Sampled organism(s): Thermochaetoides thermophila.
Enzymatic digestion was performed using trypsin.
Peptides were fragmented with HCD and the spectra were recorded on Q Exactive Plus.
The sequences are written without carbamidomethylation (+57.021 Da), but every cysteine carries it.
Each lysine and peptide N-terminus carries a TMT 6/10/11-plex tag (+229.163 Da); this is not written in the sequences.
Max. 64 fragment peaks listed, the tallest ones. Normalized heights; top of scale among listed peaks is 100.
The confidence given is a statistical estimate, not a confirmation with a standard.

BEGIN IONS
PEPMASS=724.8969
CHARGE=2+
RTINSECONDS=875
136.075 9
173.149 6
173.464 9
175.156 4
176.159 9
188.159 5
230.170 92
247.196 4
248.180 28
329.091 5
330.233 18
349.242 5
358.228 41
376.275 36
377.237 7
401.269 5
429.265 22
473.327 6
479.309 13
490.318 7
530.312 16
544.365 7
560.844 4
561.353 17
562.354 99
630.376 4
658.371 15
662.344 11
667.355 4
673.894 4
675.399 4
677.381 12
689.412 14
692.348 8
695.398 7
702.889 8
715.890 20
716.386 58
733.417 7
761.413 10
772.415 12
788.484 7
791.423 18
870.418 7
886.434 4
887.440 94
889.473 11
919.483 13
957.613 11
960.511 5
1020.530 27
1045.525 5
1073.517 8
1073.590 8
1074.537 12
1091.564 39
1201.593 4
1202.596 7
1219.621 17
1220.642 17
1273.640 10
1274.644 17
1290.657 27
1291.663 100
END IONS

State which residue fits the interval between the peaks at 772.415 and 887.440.
The gap comes to 115.025. The residue that fits is aspartate (D), residue mass 115.027.

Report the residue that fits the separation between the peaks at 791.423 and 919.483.
Spacing 128.060 -> glutamine (Q), residue mass 128.059.

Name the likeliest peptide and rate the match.
QATQNDWK
Reliability: 99%
Next best: none

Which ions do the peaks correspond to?
intact tag (230.170) | a(1) (330.233) | b(1) (358.228) | y(1) (376.275) | a(2) (401.269) | b(2) (429.265) | b(3) (530.312) | y(2) (562.354) | a(4) (630.376) | b(4) (658.371) | y(3) (677.381) | precursor-H2O^2 (715.890) | precursor-NH3^2 (716.386) | b(5) (772.415) | y(4) (791.423) | b(6)-NH3 (870.418) | b(6) (887.440) | y(5) (919.483) | y(6) (1020.530) | a(7) (1045.525) | b(7) (1073.517) | y(7)-NH3 (1074.537) | y(7) (1091.564)
Apparently also in the isolation window: FGNNVQANK (2+), giving y(2) (490.318) | y(3) (561.353) | b(4) (662.344) | y(4) (689.412) | b(5) (761.413) | y(5) (788.484) | b(6) (889.473) | b(7) (960.511) | y(8) (1073.590)